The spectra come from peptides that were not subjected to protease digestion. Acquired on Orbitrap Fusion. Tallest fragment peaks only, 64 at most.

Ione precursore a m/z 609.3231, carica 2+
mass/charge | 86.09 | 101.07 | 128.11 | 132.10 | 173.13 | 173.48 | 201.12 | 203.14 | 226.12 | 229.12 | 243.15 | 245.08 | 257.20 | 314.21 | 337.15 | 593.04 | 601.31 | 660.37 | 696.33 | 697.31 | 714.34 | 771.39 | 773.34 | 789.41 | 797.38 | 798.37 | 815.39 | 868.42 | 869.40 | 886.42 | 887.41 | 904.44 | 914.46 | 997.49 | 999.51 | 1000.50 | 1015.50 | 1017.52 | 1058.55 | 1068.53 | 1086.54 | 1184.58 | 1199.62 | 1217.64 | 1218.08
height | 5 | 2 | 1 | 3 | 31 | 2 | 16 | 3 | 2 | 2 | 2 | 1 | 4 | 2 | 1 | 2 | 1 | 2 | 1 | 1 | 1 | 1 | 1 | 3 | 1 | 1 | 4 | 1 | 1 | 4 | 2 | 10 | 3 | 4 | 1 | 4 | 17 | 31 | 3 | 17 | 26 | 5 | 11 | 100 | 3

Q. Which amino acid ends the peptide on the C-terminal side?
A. Leucine or isoleucine (L/I)

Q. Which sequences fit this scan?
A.
1. TVLDENKNTAL (very high, 99%)

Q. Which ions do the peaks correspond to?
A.
- 86.09: imm. L/I
- 132.10: y1
- 173.13: a2
- 201.12: b2
- 203.14: y2
- 229.12: int(LD)
- 243.15: int(NK)
- 245.08: int(DE)
- 314.21: b3
- 660.37: y6
- 771.39: y7-H2O
- 789.41: y7
- 886.42: y8-H2O
- 887.41: y8-NH3
- 904.44: y8
- 914.46: b8
- 997.49: b9-H2O
- 999.51: y9-H2O
- 1000.50: y9-NH3
- 1015.50: b9
- 1017.52: y9
- 1058.55: a10
- 1068.53: b10-H2O
- 1086.54: b10
- 1217.64: p

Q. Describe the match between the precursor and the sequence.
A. The calculated value is m/z 609.3222, and the resulting error is +1.4 ppm.

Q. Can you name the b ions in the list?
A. b2, b3, b8, b9 and b10.